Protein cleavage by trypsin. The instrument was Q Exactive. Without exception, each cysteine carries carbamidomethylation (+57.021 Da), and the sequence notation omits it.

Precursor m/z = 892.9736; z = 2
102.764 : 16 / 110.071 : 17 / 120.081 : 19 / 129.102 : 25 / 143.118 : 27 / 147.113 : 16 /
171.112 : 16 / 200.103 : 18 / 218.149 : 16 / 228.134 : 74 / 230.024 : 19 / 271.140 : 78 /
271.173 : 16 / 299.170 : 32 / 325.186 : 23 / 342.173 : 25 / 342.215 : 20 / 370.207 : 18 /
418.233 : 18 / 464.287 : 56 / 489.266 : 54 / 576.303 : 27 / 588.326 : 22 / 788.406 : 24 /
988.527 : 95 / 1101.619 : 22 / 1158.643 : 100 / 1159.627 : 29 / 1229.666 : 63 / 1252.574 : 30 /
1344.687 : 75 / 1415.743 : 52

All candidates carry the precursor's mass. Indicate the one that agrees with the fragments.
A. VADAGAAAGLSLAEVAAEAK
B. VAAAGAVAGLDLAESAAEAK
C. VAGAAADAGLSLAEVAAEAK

It's C: VAGAAADAGLSLAEVAAEAK.

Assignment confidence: 0.99
Peak identities: 147.113 = y1, 218.149 = y2, 418.233 = y4, 489.266 = y5, 588.326 = y6, 788.406 = y8, 988.527 = y10, 1101.619 = y11, 1158.643 = y12, 1229.666 = y13, 1344.687 = y14, 1415.743 = y15, 171.112 = b2, 228.134 = b3, 299.170 = b4, 370.207 = b5, 129.102 = y1-18, 143.118 = a2, 271.173 = a4, 342.215 = a5, 200.103 = int. AGA, 271.140 = int. AGAA